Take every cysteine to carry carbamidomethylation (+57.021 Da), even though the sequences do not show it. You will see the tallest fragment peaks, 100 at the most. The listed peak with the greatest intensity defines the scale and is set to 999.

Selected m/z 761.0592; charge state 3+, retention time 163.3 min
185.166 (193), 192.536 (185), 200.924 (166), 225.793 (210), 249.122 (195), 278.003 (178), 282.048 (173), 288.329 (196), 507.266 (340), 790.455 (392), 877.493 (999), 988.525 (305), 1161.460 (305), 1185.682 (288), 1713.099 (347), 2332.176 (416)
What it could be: {"VLVDMDGVLADFESGLLQGFR": "60%", "another sequence or form": "40%"}
Neutral mass: 2280.156 Da
Fragment ions:
185.166 → a2
507.266 → y4
790.455 → y7
877.493 → y8
988.525 → y9-H2O

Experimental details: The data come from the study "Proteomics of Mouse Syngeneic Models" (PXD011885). Species of origin: Mus musculus. The digesting enzyme was trypsin. Instrument and fragmentation method: Q Exactive, HCD.